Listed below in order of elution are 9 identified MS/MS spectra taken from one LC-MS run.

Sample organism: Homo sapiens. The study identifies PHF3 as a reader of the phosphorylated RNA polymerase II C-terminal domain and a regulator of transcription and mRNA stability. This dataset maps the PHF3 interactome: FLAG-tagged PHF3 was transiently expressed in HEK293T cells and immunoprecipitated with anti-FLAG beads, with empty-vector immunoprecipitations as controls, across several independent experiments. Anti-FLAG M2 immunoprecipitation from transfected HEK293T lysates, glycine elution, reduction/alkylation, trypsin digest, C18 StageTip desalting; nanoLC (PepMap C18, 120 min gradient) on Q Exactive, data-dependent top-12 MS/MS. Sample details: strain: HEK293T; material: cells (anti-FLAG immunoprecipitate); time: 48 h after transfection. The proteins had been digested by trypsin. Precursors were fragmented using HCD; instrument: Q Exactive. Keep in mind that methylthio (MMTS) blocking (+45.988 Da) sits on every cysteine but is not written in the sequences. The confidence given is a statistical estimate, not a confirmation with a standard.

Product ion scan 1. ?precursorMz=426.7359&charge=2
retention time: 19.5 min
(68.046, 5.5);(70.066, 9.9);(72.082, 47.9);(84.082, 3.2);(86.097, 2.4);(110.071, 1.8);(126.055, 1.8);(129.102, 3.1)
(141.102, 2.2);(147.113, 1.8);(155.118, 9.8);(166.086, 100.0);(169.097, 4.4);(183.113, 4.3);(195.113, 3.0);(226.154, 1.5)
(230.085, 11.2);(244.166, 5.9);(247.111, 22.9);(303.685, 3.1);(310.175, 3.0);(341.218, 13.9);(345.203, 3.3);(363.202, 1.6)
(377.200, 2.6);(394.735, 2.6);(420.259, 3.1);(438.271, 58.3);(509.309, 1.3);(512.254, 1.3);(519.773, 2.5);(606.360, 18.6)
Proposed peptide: VM[Oxidation]PAPPPK
Est. probability: 0.99
Explained intensity: 61%
Peak labels:
(68.046, 5.5) "?";(70.066, 9.9) "imm P";(72.082, 47.9) "imm V";(84.082, 3.2) "imm K-17";(86.097, 2.4) "?";(110.071, 1.8) "?";(126.055, 1.8) "?";(129.102, 3.1) "y1-18"
(141.102, 2.2) "internal PA-28";(147.113, 1.8) "y1";(155.118, 9.8) "?";(166.086, 100.0) "?";(169.097, 4.4) "internal PA";(183.113, 4.3) "b2-64";(195.113, 3.0) "internal PP";(226.154, 1.5) "y2-18"
(230.085, 11.2) "?";(244.166, 5.9) "y2";(247.111, 22.9) "b2";(303.685, 3.1) "y6(2+)";(310.175, 3.0) "?";(341.218, 13.9) "y3";(345.203, 3.3) "y7-64(2+)";(363.202, 1.6) "internal PAPP"
(377.200, 2.6) "y7(2+)";(394.735, 2.6) "precursor-64(2+)";(420.259, 3.1) "y4-18";(438.271, 58.3) "y4";(509.309, 1.3) "y5";(512.254, 1.3) "b5";(519.773, 2.5) "?";(606.360, 18.6) "y6"

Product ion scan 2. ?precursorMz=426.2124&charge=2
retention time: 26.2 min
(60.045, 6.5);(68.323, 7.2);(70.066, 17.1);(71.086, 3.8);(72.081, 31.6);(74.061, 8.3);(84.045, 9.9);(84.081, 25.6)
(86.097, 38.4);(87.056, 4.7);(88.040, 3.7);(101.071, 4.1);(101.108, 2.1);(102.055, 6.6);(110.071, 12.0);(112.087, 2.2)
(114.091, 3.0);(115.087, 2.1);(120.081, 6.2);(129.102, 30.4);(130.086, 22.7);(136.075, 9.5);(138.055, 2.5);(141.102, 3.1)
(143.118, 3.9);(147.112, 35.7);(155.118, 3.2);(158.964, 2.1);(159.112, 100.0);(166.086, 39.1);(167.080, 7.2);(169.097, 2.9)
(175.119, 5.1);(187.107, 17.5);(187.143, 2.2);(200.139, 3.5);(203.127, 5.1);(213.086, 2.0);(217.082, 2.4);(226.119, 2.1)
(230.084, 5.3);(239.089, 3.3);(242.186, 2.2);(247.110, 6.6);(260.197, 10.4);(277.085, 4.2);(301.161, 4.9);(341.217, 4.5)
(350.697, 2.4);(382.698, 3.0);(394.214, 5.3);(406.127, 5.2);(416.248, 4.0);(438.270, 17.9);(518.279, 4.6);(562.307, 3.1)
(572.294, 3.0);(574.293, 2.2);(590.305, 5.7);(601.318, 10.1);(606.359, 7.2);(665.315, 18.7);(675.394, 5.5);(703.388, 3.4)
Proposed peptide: SVM[Oxidation]EELK
Est. probability: 0.99
Explained intensity: 63%
Peak labels:
(60.045, 6.5) "a1";(68.323, 7.2) "?";(70.066, 17.1) "?";(71.086, 3.8) "?";(72.081, 31.6) "imm V";(74.061, 8.3) "?";(84.045, 9.9) "imm E-18";(84.081, 25.6) "imm K-17"
(86.097, 38.4) "imm L/I";(87.056, 4.7) "?";(88.040, 3.7) "?";(101.071, 4.1) "?";(101.108, 2.1) "imm K";(102.055, 6.6) "imm E";(110.071, 12.0) "?";(112.087, 2.2) "?"
(114.091, 3.0) "?";(115.087, 2.1) "?";(120.081, 6.2) "?";(129.102, 30.4) "y1-18";(130.086, 22.7) "y1-17";(136.075, 9.5) "?";(138.055, 2.5) "?";(141.102, 3.1) "?"
(143.118, 3.9) "?";(147.112, 35.7) "y1";(155.118, 3.2) "?";(158.964, 2.1) "?";(159.112, 100.0) "a2";(166.086, 39.1) "?";(167.080, 7.2) "?";(169.097, 2.9) "b2-18"
(175.119, 5.1) "?";(187.107, 17.5) "b2";(187.143, 2.2) "?";(200.139, 3.5) "?";(203.127, 5.1) "?";(213.086, 2.0) "?";(217.082, 2.4) "?";(226.119, 2.1) "?"
(230.084, 5.3) "?";(239.089, 3.3) "?";(242.186, 2.2) "y2-18";(247.110, 6.6) "internal VM[Oxidation]";(260.197, 10.4) "y2";(277.085, 4.2) "internal M[Oxidation]E";(301.161, 4.9) "?";(341.217, 4.5) "?"
(350.697, 2.4) "y6-64(2+)";(382.698, 3.0) "y6(2+)";(394.214, 5.3) "precursor-64(2+)";(406.127, 5.2) "internal M[Oxidation]EE";(416.248, 4.0) "?";(438.270, 17.9) "?";(518.279, 4.6) "y4";(562.307, 3.1) "?"
(572.294, 3.0) "?";(574.293, 2.2) "?";(590.305, 5.7) "?";(601.318, 10.1) "y5-64";(606.359, 7.2) "?";(665.315, 18.7) "y5";(675.394, 5.5) "?";(703.388, 3.4) "?"

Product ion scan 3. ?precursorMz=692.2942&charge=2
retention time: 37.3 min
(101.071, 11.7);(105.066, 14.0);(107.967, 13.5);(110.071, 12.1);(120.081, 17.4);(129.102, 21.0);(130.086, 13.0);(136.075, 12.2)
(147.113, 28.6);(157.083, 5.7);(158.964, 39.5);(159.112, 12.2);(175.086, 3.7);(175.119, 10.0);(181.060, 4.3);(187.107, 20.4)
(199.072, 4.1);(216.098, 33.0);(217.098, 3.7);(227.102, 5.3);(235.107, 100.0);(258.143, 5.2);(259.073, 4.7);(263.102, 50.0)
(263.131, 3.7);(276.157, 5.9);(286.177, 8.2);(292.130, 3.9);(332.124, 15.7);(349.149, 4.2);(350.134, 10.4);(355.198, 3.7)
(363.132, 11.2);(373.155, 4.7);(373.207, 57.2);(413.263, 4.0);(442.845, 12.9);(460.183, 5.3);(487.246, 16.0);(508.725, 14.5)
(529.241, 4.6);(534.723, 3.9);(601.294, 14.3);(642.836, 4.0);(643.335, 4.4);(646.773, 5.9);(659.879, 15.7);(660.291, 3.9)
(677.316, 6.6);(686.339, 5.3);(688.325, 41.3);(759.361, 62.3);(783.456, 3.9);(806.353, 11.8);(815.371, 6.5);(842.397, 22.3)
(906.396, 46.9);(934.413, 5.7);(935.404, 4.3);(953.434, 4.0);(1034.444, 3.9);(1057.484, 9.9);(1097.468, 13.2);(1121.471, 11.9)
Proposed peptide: DFSQM[Oxidation]ASNNPEK
Est. probability: 0.99
Explained intensity: 67%
Peak labels:
(101.071, 11.7) "imm Q";(105.066, 14.0) "?";(107.967, 13.5) "?";(110.071, 12.1) "?";(120.081, 17.4) "imm F";(129.102, 21.0) "y1-18";(130.086, 13.0) "y1-17";(136.075, 12.2) "?"
(147.113, 28.6) "y1";(157.083, 5.7) "?";(158.964, 39.5) "?";(159.112, 12.2) "?";(175.086, 3.7) "?";(175.119, 10.0) "?";(181.060, 4.3) "?";(187.107, 20.4) "?"
(199.072, 4.1) "?";(216.098, 33.0) "internal SQ";(217.098, 3.7) "?";(227.102, 5.3) "internal PE";(235.107, 100.0) "a2";(258.143, 5.2) "y2-18";(259.073, 4.7) "?";(263.102, 50.0) "b2"
(263.131, 3.7) "?";(276.157, 5.9) "y2";(286.177, 8.2) "?";(292.130, 3.9) "?";(332.124, 15.7) "b3-18";(349.149, 4.2) "?";(350.134, 10.4) "b3";(355.198, 3.7) "y3-18"
(363.132, 11.2) "internal SQM[Oxidation]";(373.155, 4.7) "?";(373.207, 57.2) "y3";(413.263, 4.0) "?";(442.845, 12.9) "?";(460.183, 5.3) "b4-18";(487.246, 16.0) "y4";(508.725, 14.5) "y9-18(2+)"
(529.241, 4.6) "?";(534.723, 3.9) "?";(601.294, 14.3) "y5";(642.836, 4.0) "?";(643.335, 4.4) "?";(646.773, 5.9) "?";(659.879, 15.7) "?";(660.291, 3.9) "precursor-64(2+)"
(677.316, 6.6) "?";(686.339, 5.3) "?";(688.325, 41.3) "y6";(759.361, 62.3) "y7";(783.456, 3.9) "?";(806.353, 11.8) "?";(815.371, 6.5) "?";(842.397, 22.3) "y8-64"
(906.396, 46.9) "y8";(934.413, 5.7) "?";(935.404, 4.3) "?";(953.434, 4.0) "?";(1034.444, 3.9) "y9";(1057.484, 9.9) "y10-64";(1097.468, 13.2) "?";(1121.471, 11.9) "?"

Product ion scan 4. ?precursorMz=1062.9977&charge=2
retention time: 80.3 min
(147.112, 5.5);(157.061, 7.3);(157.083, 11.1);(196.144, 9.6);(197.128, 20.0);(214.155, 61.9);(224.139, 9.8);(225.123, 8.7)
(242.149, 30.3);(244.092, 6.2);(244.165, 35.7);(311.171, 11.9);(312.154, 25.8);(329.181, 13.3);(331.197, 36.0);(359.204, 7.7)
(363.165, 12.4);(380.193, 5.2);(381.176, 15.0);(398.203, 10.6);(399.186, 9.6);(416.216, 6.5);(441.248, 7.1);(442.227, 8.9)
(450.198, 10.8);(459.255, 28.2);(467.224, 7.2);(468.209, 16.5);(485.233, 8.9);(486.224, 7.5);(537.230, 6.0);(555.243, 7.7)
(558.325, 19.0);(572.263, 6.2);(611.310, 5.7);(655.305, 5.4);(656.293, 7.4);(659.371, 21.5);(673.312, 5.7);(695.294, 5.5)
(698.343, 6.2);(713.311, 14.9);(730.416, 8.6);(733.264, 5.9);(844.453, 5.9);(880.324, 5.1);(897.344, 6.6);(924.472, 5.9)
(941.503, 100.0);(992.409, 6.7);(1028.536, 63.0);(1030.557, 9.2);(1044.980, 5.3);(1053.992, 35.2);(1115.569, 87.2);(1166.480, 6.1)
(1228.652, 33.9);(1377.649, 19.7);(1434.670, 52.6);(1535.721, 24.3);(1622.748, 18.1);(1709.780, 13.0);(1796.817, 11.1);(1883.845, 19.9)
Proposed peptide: QISSSSTGCLSSPNATVQSPK
Est. probability: 0.99
Explained intensity: 81%
Peak labels:
(147.112, 5.5) "y1";(157.061, 7.3) "?";(157.083, 11.1) "?";(196.144, 9.6) "?";(197.128, 20.0) "?";(214.155, 61.9) "a2";(224.139, 9.8) "b2-18";(225.123, 8.7) "b2-17"
(242.149, 30.3) "b2";(244.092, 6.2) "?";(244.165, 35.7) "y2";(311.171, 11.9) "b3-18";(312.154, 25.8) "b3-17";(329.181, 13.3) "b3";(331.197, 36.0) "y3";(359.204, 7.7) "?"
(363.165, 12.4) "?";(380.193, 5.2) "?";(381.176, 15.0) "?";(398.203, 10.6) "b4-18";(399.186, 9.6) "b4-17";(416.216, 6.5) "b4";(441.248, 7.1) "y4-18";(442.227, 8.9) "y4-17"
(450.198, 10.8) "?";(459.255, 28.2) "y4";(467.224, 7.2) "?";(468.209, 16.5) "?";(485.233, 8.9) "b5-18";(486.224, 7.5) "b5-17";(537.230, 6.0) "?";(555.243, 7.7) "?"
(558.325, 19.0) "y5";(572.263, 6.2) "b6-18";(611.310, 5.7) "internal PNATVQ";(655.305, 5.4) "?";(656.293, 7.4) "?";(659.371, 21.5) "y6";(673.312, 5.7) "b7-18";(695.294, 5.5) "?"
(698.343, 6.2) "?";(713.311, 14.9) "?";(730.416, 8.6) "?";(733.264, 5.9) "?";(844.453, 5.9) "y8";(880.324, 5.1) "b9-17";(897.344, 6.6) "b9";(924.472, 5.9) "y9-17"
(941.503, 100.0) "y9";(992.409, 6.7) "b10-18";(1028.536, 63.0) "y10";(1030.557, 9.2) "?";(1044.980, 5.3) "?";(1053.992, 35.2) "precursor-18(2+)";(1115.569, 87.2) "y11";(1166.480, 6.1) "b12-18"
(1228.652, 33.9) "y12";(1377.649, 19.7) "y13";(1434.670, 52.6) "y14";(1535.721, 24.3) "y15";(1622.748, 18.1) "y16";(1709.780, 13.0) "y17";(1796.817, 11.1) "y18";(1883.845, 19.9) "y19"

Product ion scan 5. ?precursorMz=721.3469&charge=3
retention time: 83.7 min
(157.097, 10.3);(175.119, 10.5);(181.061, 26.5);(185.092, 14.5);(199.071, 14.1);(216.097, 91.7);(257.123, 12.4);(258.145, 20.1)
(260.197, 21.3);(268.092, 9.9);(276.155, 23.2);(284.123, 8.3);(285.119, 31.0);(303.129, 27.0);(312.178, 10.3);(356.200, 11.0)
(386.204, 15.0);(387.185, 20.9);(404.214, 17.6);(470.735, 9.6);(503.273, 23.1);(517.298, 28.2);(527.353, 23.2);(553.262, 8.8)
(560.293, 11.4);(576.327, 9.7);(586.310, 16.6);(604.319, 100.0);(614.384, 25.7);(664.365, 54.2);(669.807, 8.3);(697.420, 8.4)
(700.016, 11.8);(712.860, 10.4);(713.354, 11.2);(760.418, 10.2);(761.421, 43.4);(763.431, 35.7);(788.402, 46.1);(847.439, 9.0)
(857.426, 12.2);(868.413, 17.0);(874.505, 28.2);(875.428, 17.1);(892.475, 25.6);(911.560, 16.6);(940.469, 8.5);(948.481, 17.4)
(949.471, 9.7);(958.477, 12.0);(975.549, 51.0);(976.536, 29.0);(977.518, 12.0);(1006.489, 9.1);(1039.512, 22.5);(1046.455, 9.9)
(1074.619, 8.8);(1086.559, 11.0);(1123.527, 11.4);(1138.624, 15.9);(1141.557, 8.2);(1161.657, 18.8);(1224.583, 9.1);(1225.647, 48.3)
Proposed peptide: RQAFTPSSTM[Oxidation]M[Oxidation]EVFLQEK
Est. probability: 0.99
Explained intensity: 41%
Peak labels:
(157.097, 10.3) "?";(175.119, 10.5) "?";(181.061, 26.5) "?";(185.092, 14.5) "?";(199.071, 14.1) "?";(216.097, 91.7) "?";(257.123, 12.4) "?";(258.145, 20.1) "y2-18"
(260.197, 21.3) "?";(268.092, 9.9) "?";(276.155, 23.2) "y2";(284.123, 8.3) "?";(285.119, 31.0) "?";(303.129, 27.0) "?";(312.178, 10.3) "?";(356.200, 11.0) "b3"
(386.204, 15.0) "y3-18";(387.185, 20.9) "y3-17";(404.214, 17.6) "y3";(470.735, 9.6) "?";(503.273, 23.1) "b4";(517.298, 28.2) "y4";(527.353, 23.2) "?";(553.262, 8.8) "b10-18(2+)"
(560.293, 11.4) "?";(576.327, 9.7) "a5";(586.310, 16.6) "b5-18";(604.319, 100.0) "b5";(614.384, 25.7) "?";(664.365, 54.2) "y5";(669.807, 8.3) "?";(697.420, 8.4) "?"
(700.016, 11.8) "precursor-64(3+)";(712.860, 10.4) "?";(713.354, 11.2) "?";(760.418, 10.2) "?";(761.421, 43.4) "?";(763.431, 35.7) "y6";(788.402, 46.1) "b7";(847.439, 9.0) "a8"
(857.426, 12.2) "b8-18";(868.413, 17.0) "?";(874.505, 28.2) "?";(875.428, 17.1) "b8";(892.475, 25.6) "y7";(911.560, 16.6) "?";(940.469, 8.5) "?";(948.481, 17.4) "?"
(949.471, 9.7) "?";(958.477, 12.0) "b9-18";(975.549, 51.0) "?";(976.536, 29.0) "?";(977.518, 12.0) "?";(1006.489, 9.1) "?";(1039.512, 22.5) "y8";(1046.455, 9.9) "?"
(1074.619, 8.8) "?";(1086.559, 11.0) "?";(1123.527, 11.4) "b10";(1138.624, 15.9) "?";(1141.557, 8.2) "?";(1161.657, 18.8) "?";(1224.583, 9.1) "?";(1225.647, 48.3) "?"

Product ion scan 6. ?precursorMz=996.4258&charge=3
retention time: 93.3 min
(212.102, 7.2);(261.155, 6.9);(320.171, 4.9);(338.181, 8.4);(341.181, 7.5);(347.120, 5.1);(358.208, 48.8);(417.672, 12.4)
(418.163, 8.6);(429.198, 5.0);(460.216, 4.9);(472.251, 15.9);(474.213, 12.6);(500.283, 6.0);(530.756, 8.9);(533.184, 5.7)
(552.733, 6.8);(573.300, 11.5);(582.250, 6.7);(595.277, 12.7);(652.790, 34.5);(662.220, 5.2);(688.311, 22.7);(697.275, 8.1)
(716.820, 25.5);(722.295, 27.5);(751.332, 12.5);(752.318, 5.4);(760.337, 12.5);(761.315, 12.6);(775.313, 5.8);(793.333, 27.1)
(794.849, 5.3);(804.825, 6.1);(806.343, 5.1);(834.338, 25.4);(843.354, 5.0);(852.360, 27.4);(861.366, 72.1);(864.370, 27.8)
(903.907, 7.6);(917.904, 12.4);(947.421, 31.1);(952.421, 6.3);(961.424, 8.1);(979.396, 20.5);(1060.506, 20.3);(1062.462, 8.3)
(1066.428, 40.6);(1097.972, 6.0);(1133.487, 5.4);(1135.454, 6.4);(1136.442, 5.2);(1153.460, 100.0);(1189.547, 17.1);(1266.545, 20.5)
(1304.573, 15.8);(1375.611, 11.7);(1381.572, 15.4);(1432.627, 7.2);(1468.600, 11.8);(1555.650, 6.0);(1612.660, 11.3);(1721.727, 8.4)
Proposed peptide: LSHEDDHILEDAGSSDISSDAACTNPNK
Est. probability: 0.99
Explained intensity: 91%
Peak labels:
(212.102, 7.2) "internal NP";(261.155, 6.9) "y2";(320.171, 4.9) "b3-18";(338.181, 8.4) "b3";(341.181, 7.5) "y3-17";(347.120, 5.1) "internal GSSD";(358.208, 48.8) "y3";(417.672, 12.4) "b7(2+)"
(418.163, 8.6) "?";(429.198, 5.0) "internal LEDA";(460.216, 4.9) "?";(472.251, 15.9) "y4";(474.213, 12.6) "b8(2+)";(500.283, 6.0) "?";(530.756, 8.9) "b9(2+)";(533.184, 5.7) "?"
(552.733, 6.8) "?";(573.300, 11.5) "y5";(582.250, 6.7) "b5";(595.277, 12.7) "b10(2+)";(652.790, 34.5) "b11(2+)";(662.220, 5.2) "?";(688.311, 22.7) "b12(2+)";(697.275, 8.1) "b6"
(716.820, 25.5) "b13(2+)";(722.295, 27.5) "y6";(751.332, 12.5) "b14-18(2+)";(752.318, 5.4) "?";(760.337, 12.5) "b14(2+)";(761.315, 12.6) "?";(775.313, 5.8) "?";(793.333, 27.1) "y7"
(794.849, 5.3) "b15-18(2+)";(804.825, 6.1) "?";(806.343, 5.1) "a7";(834.338, 25.4) "b7";(843.354, 5.0) "?";(852.360, 27.4) "b16-18(2+)";(861.366, 72.1) "b16(2+)";(864.370, 27.8) "y8"
(903.907, 7.6) "?";(917.904, 12.4) "b17(2+)";(947.421, 31.1) "b8";(952.421, 6.3) "b18-18(2+)";(961.424, 8.1) "b18(2+)";(979.396, 20.5) "y9";(1060.506, 20.3) "b9";(1062.462, 8.3) "b20(2+)"
(1066.428, 40.6) "y10";(1097.972, 6.0) "b21(2+)";(1133.487, 5.4) "b22(2+)";(1135.454, 6.4) "y11-18";(1136.442, 5.2) "y11-17";(1153.460, 100.0) "y11";(1189.547, 17.1) "b10";(1266.545, 20.5) "y12"
(1304.573, 15.8) "b11";(1375.611, 11.7) "b12";(1381.572, 15.4) "y13";(1432.627, 7.2) "b13";(1468.600, 11.8) "y14";(1555.650, 6.0) "?";(1612.660, 11.3) "y16";(1721.727, 8.4) "b16"

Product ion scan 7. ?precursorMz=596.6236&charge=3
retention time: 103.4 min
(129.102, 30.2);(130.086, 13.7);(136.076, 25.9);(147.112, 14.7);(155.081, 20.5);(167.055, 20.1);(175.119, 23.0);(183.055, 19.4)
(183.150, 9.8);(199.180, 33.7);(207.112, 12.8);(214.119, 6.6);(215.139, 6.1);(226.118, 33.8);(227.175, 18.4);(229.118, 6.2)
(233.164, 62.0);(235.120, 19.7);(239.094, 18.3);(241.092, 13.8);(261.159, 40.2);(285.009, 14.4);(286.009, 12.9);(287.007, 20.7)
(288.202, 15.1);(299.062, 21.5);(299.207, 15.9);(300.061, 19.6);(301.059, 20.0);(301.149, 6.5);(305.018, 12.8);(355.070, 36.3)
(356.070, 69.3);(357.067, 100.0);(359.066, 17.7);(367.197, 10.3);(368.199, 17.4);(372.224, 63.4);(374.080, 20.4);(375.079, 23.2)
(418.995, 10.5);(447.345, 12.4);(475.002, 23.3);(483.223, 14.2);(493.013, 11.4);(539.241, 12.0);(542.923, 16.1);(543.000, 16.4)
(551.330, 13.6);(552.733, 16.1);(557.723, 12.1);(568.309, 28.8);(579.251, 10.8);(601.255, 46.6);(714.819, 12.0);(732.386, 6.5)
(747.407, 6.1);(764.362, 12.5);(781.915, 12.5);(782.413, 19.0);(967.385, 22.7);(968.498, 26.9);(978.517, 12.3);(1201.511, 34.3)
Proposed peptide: IFVGGIPHNCGETELR
Est. probability: 0.90
Explained intensity: 21%
Peak labels:
(129.102, 30.2) "?";(130.086, 13.7) "?";(136.076, 25.9) "?";(147.112, 14.7) "?";(155.081, 20.5) "?";(167.055, 20.1) "?";(175.119, 23.0) "y1";(183.055, 19.4) "?"
(183.150, 9.8) "?";(199.180, 33.7) "?";(207.112, 12.8) "?";(214.119, 6.6) "internal VGG";(215.139, 6.1) "?";(226.118, 33.8) "?";(227.175, 18.4) "?";(229.118, 6.2) "?"
(233.164, 62.0) "a2";(235.120, 19.7) "?";(239.094, 18.3) "?";(241.092, 13.8) "?";(261.159, 40.2) "b2";(285.009, 14.4) "?";(286.009, 12.9) "?";(287.007, 20.7) "?"
(288.202, 15.1) "y2";(299.062, 21.5) "?";(299.207, 15.9) "?";(300.061, 19.6) "?";(301.059, 20.0) "?";(301.149, 6.5) "?";(305.018, 12.8) "?";(355.070, 36.3) "?"
(356.070, 69.3) "?";(357.067, 100.0) "?";(359.066, 17.7) "?";(367.197, 10.3) "?";(368.199, 17.4) "?";(372.224, 63.4) "?";(374.080, 20.4) "?";(375.079, 23.2) "?"
(418.995, 10.5) "?";(447.345, 12.4) "?";(475.002, 23.3) "?";(483.223, 14.2) "?";(493.013, 11.4) "?";(539.241, 12.0) "?";(542.923, 16.1) "?";(543.000, 16.4) "?"
(551.330, 13.6) "?";(552.733, 16.1) "y9(2+)";(557.723, 12.1) "?";(568.309, 28.8) "?";(579.251, 10.8) "?";(601.255, 46.6) "y10(2+)";(714.819, 12.0) "y13(2+)";(732.386, 6.5) "?"
(747.407, 6.1) "?";(764.362, 12.5) "y14(2+)";(781.915, 12.5) "?";(782.413, 19.0) "?";(967.385, 22.7) "y8";(968.498, 26.9) "?";(978.517, 12.3) "?";(1201.511, 34.3) "y10"

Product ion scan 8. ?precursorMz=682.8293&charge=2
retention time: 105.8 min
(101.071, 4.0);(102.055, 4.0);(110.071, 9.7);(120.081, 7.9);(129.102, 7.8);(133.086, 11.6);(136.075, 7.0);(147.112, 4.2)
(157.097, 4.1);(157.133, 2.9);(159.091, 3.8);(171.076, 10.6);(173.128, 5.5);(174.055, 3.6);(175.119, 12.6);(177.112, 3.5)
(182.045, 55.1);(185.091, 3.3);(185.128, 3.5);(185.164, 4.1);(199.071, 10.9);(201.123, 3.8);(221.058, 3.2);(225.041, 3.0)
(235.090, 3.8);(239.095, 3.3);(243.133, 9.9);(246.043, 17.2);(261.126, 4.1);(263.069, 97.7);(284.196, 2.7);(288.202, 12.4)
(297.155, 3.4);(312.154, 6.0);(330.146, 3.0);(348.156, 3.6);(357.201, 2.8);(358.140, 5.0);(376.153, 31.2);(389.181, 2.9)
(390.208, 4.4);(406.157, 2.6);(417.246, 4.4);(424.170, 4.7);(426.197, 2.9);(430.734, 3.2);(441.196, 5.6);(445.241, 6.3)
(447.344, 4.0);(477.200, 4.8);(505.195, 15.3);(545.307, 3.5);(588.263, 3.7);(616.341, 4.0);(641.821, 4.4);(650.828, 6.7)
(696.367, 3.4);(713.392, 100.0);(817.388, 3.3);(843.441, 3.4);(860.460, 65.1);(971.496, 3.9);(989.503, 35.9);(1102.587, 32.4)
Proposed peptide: DM[Oxidation]LEFPAQELR
Est. probability: 0.99
Explained intensity: 71%
Peak labels:
(101.071, 4.0) "imm Q";(102.055, 4.0) "imm E";(110.071, 9.7) "?";(120.081, 7.9) "imm F";(129.102, 7.8) "?";(133.086, 11.6) "?";(136.075, 7.0) "?";(147.112, 4.2) "?"
(157.097, 4.1) "?";(157.133, 2.9) "?";(159.091, 3.8) "?";(171.076, 10.6) "?";(173.128, 5.5) "?";(174.055, 3.6) "?";(175.119, 12.6) "y1";(177.112, 3.5) "?"
(182.045, 55.1) "?";(185.091, 3.3) "?";(185.128, 3.5) "?";(185.164, 4.1) "?";(199.071, 10.9) "b2-64";(201.123, 3.8) "?";(221.058, 3.2) "?";(225.041, 3.0) "?"
(235.090, 3.8) "?";(239.095, 3.3) "?";(243.133, 9.9) "internal LE";(246.043, 17.2) "?";(261.126, 4.1) "internal M[Oxidation]L";(263.069, 97.7) "b2";(284.196, 2.7) "?";(288.202, 12.4) "y2"
(297.155, 3.4) "internal PAQ";(312.154, 6.0) "b3-64";(330.146, 3.0) "?";(348.156, 3.6) "a3";(357.201, 2.8) "y6(2+)";(358.140, 5.0) "b3-18";(376.153, 31.2) "b3";(389.181, 2.9) "?"
(390.208, 4.4) "?";(406.157, 2.6) "?";(417.246, 4.4) "y3";(424.170, 4.7) "?";(426.197, 2.9) "internal PAQE";(430.734, 3.2) "y7(2+)";(441.196, 5.6) "b4-64";(445.241, 6.3) "?"
(447.344, 4.0) "?";(477.200, 4.8) "a4";(505.195, 15.3) "b4";(545.307, 3.5) "y4";(588.263, 3.7) "b5-64";(616.341, 4.0) "y5";(641.821, 4.4) "?";(650.828, 6.7) "precursor-64(2+)"
(696.367, 3.4) "y6-17";(713.392, 100.0) "y6";(817.388, 3.3) "?";(843.441, 3.4) "y7-17";(860.460, 65.1) "y7";(971.496, 3.9) "y8-18";(989.503, 35.9) "y8";(1102.587, 32.4) "y9"

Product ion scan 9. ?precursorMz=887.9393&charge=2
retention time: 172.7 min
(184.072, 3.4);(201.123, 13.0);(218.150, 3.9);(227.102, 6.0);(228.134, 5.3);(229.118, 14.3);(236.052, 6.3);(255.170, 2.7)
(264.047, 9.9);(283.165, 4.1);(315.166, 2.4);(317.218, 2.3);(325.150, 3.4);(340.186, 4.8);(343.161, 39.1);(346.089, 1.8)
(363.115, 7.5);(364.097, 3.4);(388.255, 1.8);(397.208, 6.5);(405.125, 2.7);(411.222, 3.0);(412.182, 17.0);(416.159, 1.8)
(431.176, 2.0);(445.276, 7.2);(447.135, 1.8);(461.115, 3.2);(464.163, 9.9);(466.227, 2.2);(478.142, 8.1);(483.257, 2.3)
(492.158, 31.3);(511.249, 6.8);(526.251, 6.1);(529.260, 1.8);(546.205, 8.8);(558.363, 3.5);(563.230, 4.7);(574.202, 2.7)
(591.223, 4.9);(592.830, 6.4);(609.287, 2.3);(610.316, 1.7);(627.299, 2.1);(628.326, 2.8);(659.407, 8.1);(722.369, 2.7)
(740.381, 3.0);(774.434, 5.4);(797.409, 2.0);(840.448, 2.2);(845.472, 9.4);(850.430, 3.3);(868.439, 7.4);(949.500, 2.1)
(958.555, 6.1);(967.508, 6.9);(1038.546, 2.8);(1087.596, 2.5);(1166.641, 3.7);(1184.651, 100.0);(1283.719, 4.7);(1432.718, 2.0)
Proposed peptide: DLNCVPEIADTLGAVAK
Est. probability: 0.99
Explained intensity: 74%
Peak labels:
(184.072, 3.4) "?";(201.123, 13.0) "a2";(218.150, 3.9) "y2";(227.102, 6.0) "internal PE";(228.134, 5.3) "internal LN";(229.118, 14.3) "b2";(236.052, 6.3) "internal NC-28";(255.170, 2.7) "?"
(264.047, 9.9) "internal NC";(283.165, 4.1) "?";(315.166, 2.4) "a3";(317.218, 2.3) "y3";(325.150, 3.4) "b3-18";(340.186, 4.8) "internal PEI";(343.161, 39.1) "b3";(346.089, 1.8) "?"
(363.115, 7.5) "internal NCV";(364.097, 3.4) "?";(388.255, 1.8) "y4";(397.208, 6.5) "?";(405.125, 2.7) "?";(411.222, 3.0) "internal PEIA";(412.182, 17.0) "?";(416.159, 1.8) "?"
(431.176, 2.0) "?";(445.276, 7.2) "y5";(447.135, 1.8) "?";(461.115, 3.2) "?";(464.163, 9.9) "a4";(466.227, 2.2) "?";(478.142, 8.1) "?";(483.257, 2.3) "?"
(492.158, 31.3) "b4";(511.249, 6.8) "?";(526.251, 6.1) "internal PEIAD";(529.260, 1.8) "?";(546.205, 8.8) "?";(558.363, 3.5) "y6";(563.230, 4.7) "a5";(574.202, 2.7) "b5-17"
(591.223, 4.9) "b5";(592.830, 6.4) "y12(2+)";(609.287, 2.3) "?";(610.316, 1.7) "?";(627.299, 2.1) "internal PEIADT";(628.326, 2.8) "?";(659.407, 8.1) "y7";(722.369, 2.7) "?"
(740.381, 3.0) "?";(774.434, 5.4) "y8";(797.409, 2.0) "?";(840.448, 2.2) "?";(845.472, 9.4) "y9";(850.430, 3.3) "?";(868.439, 7.4) "?";(949.500, 2.1) "?"
(958.555, 6.1) "y10";(967.508, 6.9) "?";(1038.546, 2.8) "?";(1087.596, 2.5) "y11";(1166.641, 3.7) "y12-18";(1184.651, 100.0) "y12";(1283.719, 4.7) "y13";(1432.718, 2.0) "y14"